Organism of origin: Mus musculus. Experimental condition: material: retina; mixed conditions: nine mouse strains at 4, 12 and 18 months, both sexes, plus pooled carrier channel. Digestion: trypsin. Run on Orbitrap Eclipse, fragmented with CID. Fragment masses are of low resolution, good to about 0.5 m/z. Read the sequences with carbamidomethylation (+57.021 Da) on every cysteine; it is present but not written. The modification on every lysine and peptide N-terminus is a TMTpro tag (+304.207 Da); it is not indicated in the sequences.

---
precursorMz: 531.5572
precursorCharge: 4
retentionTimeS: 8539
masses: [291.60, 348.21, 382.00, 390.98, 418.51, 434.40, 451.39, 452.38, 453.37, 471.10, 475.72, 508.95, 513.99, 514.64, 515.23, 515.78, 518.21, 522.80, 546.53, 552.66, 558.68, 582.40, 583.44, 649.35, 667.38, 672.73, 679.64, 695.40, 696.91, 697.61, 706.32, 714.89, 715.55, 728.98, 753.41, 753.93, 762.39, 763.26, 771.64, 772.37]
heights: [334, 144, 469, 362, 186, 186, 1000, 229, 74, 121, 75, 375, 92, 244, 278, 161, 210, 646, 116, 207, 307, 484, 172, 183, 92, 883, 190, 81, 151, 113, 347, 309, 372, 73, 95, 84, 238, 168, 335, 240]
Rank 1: FQSISTEFLALMK
ID confidence: 99%
Calculated monoisotopic mass: 2122.1993 Da
Precursor error: +0.2 ppm
Matched intensity: 42%
Neutral mass: 2122.200 Da
Order not shown by the fragments: F1-Q2, S5-E7, F8-L9
Interpreted peaks:
m/z 434.40: y1-NH3 or b5^2+
m/z 451.39: y1
m/z 475.72: b6-H2O^2+
m/z 513.99: y6^2+
m/z 582.40: y2
m/z 583.44: y2 M+1
m/z 649.35: b3-H2O
m/z 667.38: b3
m/z 672.73: y9^2+
m/z 679.64: b9^2+
m/z 695.40: y3
m/z 714.89: b10^2+
m/z 728.98: y10^2+
m/z 771.64: b11^2+
m/z 772.37: y11^2+